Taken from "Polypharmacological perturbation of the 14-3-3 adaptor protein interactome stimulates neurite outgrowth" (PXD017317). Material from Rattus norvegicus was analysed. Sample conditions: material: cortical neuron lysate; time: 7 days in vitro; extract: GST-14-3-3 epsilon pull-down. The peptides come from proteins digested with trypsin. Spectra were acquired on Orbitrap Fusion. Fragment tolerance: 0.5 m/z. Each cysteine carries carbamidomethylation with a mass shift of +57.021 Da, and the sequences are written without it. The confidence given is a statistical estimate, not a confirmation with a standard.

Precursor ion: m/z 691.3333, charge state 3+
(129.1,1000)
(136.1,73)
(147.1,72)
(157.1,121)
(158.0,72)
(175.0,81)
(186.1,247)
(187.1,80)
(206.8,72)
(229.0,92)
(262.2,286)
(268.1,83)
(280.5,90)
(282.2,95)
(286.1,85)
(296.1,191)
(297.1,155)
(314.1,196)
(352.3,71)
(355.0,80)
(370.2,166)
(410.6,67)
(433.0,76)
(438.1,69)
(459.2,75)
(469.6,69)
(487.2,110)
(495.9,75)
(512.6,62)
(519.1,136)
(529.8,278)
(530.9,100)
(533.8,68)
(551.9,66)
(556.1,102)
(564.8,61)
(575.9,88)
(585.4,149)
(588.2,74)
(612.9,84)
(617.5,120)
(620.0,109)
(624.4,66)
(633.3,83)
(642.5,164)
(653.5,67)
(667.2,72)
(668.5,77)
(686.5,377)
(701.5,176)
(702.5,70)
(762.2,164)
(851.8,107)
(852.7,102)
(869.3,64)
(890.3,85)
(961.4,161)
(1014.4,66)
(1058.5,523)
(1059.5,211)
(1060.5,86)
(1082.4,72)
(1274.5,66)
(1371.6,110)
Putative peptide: AGKLDSEPSEPAKENQESR (confidence 99%)
Modifications: none
Elemental formula: C84H138N26O35
Calculated mass: 2070.9818 Da
Explained intensity: 57%
Backbone bonds with an ion: 11 of 18
Peak labels: 175.0 y1; 262.2 y2; 519.1 y4; 633.3 y5; 762.2 y6; 890.3 y7; 961.4 y8; 1058.5 y9; 529.8 y9^2; 1274.5 y11; 1371.6 y12; 686.5 y12^2; 851.8 y15^2; 370.2 b4; 186.1 b4^2; 701.5 b7; 1014.4 b10; 556.1 b11^2; 157.1 y1-H2O; 585.4 y10-H2O^2; 352.3 b4-H2O; 129.1 b2 or b3^2; 702.5 b7 isotope; 1059.5 y9 isotope